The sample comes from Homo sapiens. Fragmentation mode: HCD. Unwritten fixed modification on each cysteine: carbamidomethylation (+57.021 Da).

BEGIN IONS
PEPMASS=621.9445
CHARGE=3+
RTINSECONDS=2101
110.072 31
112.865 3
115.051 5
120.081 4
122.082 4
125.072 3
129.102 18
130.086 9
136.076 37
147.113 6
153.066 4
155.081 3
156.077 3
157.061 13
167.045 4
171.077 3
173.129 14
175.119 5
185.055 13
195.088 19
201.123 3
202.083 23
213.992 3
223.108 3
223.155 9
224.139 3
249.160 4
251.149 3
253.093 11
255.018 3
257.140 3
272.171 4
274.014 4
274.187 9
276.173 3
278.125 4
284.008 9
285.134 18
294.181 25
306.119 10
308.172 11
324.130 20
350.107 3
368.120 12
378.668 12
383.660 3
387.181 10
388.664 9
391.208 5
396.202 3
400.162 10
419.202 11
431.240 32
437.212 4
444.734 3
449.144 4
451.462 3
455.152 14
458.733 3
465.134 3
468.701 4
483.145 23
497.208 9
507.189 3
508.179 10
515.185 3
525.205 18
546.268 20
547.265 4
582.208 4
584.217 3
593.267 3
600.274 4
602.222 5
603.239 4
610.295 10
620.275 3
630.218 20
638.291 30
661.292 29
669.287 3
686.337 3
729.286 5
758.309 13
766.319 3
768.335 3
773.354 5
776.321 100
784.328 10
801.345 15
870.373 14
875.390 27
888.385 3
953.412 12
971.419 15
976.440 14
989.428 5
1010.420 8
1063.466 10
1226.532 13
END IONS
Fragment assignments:
147.11 → y1 +K
294.18 → y2 +F
431.24 → y3 +H
546.27 → y4 +D
661.29 → y5 +D
776.32 → y6 +D
388.66 → y6++
875.39 → y7 +V
976.44 → y8 +T
1063.47 → y9 +S
1226.53 → y10 +Y
202.08 → b2 +SN
525.21 → b5 +EGH
638.29 → b6 +I
801.35 → b7 +Y
888.39 → b8 +S
989.43 → b9 +T
129.10 → y1-H2O
130.09 → y1-NH3
276.17 → y2-H2O
758.31 → y6-H2O
185.06 → b2-NH3
507.19 → b5-H2O
508.18 → b5-NH3
620.28 → b6-H2O
784.33 → b7-NH3
870.37 → b8-H2O
971.42 → b9-H2O
593.27 → b11-H2O++
497.21 → a5
610.30 → a6
773.35 → a7
173.13 → internal TV-CO
195.09 → internal GH
201.12 → internal TV
223.16 → internal HI-CO
251.15 → internal HI
253.09 → internal DH
257.14 → internal HF-CO
285.13 → internal HF
306.12 → internal EGH-H2O
308.17 → internal GHI
324.13 → internal EGH
368.12 → internal DDH
400.16 → internal DHF
437.21 → internal EGHI
483.15 → internal DDDH
515.19 → internal DDHF
110.07 → Imm-H
120.08 → Imm-F
136.08 → Imm-Y
Plausible peptides:
- SNEGHIYSTVDDDHFK 0.99
Molecular formula: C80H114N22O30
Cleavages seen: 12 of 15
Protein: Replication protein A 32 kDa subunit (RPA2, P15927)
Position in protein: 250-265
Taxon: Homo sapiens
Neutral mass: 1862.812 Da